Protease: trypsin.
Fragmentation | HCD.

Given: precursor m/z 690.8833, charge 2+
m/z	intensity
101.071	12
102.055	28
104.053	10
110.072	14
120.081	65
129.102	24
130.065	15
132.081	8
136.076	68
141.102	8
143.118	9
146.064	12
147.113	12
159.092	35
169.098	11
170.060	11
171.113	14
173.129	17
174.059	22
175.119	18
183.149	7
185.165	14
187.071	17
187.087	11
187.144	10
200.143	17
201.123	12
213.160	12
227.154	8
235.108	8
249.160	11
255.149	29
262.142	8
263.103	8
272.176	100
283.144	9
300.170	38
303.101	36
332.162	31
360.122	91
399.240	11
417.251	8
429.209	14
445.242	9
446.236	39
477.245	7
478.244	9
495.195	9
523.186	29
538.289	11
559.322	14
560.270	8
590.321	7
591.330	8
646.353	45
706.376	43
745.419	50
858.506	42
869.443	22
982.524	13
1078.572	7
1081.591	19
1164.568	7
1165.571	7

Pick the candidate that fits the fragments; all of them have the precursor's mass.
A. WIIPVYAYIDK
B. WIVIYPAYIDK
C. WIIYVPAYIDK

Answer: B, WIVIYPAYIDK. Matched b and y ions: 5 for A, 9 for B and 6 for C.

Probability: 0.99
Explained peaks:
y1 147.11
y2 262.14
y4 538.29
y6 706.38
y7 869.44
y8 982.52
y9 1081.59
b2 300.17
b3 399.24
y1-H2O 129.10
a2 272.18
internal-YPA 332.16
internal-IYPA 445.24
internal-PAYID 560.27
imm Y 136.08
imm W 159.09